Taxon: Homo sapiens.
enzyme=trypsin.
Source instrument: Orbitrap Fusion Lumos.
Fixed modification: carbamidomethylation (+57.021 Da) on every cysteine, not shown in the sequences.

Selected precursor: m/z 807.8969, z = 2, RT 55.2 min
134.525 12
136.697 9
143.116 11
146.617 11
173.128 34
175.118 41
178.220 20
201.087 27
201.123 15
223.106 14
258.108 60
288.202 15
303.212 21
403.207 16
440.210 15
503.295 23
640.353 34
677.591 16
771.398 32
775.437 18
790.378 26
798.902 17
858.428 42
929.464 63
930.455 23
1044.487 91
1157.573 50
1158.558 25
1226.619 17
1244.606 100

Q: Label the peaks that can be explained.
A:
  175.118 y1 +R
  288.202 y2 +L
  503.295 y4 +SQ
  640.353 y5 +H
  771.398 y6 +M
  858.428 y7 +S
  929.464 y8 +A
  1044.487 y9 +D
  1157.573 y10 +L
  1244.606 y11 +S
  201.087 b2 +AE
  258.108 b3 +G
  440.210 b5-H2O
  798.902 p-H2O++
  173.128 LS-CO internal
  201.123 LS internal

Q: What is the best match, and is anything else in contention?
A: AEGLSLDASMHSQLR
Certainty: very strong
Alternatives: -

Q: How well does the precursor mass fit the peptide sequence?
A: Theoretical m/z = 807.8989, thus error = -2.4 ppm.

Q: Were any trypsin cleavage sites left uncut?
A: Missed sites: 0.

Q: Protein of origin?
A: ATP-binding cassette sub-family C member 5 (ABCC5, O15440), residues 56 to 70.